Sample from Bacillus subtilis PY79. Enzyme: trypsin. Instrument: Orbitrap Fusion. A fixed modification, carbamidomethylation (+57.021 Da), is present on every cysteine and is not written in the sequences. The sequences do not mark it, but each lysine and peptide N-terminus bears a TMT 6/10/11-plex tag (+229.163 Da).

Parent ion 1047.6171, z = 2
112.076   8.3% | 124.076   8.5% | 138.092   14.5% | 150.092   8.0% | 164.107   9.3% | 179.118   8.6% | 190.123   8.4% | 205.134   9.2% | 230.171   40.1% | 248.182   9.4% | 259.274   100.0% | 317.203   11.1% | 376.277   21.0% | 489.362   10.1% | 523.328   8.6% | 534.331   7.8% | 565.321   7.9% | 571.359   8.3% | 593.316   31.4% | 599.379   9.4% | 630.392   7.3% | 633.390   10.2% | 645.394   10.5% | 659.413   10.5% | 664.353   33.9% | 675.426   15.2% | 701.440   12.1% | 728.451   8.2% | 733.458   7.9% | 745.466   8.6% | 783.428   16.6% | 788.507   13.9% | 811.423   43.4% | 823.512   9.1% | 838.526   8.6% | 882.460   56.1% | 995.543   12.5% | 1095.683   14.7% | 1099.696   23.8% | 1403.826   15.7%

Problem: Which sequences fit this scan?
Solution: SFEAFAIPTIIGEIK, 99%

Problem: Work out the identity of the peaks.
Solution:
230.17 → intact tag
317.20 → b1
376.28 → y1
489.36 → y2
565.32 → a3
593.32 → b3
664.35 → b4
675.43 → y4
783.43 → a5
788.51 → y5
811.42 → b5
882.46 → b6
995.54 → b7
1099.70 → y8

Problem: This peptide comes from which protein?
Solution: RNA polymerase sigma-B factor (sigB, P06574), residues 81 to 95.

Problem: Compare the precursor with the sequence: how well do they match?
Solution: The error is +0.9 ppm relative to the theoretical m/z of 1047.6162.

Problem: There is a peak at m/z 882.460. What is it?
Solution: The identity of the m/z 882.460 peak is b6: the first 6 residues (SFEAFA), charge 1+.

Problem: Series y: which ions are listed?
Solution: y1, y2, y4, y5 and y8.